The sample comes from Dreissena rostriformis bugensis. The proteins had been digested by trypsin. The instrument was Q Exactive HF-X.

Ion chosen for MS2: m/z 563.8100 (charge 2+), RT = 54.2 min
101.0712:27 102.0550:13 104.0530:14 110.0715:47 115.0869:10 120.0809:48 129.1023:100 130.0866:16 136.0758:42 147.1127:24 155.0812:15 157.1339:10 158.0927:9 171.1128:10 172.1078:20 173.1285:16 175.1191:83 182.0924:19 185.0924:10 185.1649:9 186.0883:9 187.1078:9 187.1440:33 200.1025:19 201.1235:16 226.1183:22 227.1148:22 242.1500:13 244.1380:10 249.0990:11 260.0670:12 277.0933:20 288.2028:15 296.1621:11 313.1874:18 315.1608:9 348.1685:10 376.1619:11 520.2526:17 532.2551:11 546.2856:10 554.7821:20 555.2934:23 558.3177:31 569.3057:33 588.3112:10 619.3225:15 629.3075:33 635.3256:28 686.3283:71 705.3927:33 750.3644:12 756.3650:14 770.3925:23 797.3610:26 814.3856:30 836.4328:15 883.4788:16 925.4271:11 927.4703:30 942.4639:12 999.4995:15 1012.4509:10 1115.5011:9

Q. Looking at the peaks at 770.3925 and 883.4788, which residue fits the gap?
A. Observed 113.0863, residue mass 113.0841, matched to leucine or isoleucine (L/I).

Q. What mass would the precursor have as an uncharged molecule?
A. 1125.605 Da, which is the difference m/z − 1.00728 multiplied by 2.

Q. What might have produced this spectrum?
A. SRLPDFHVR
ID confidence: 0.98
Could also be: none

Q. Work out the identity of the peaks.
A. immonium H 110.0715 | immonium F 120.0809 | y1-NH3 158.0927 | y1 175.1191 | b2-NH3 227.1148 | b2 244.1380 | precursor-NH3²⁺ 555.2934 | y4 558.3177 | b5 569.3057 | y6 770.3925 | y7 883.4788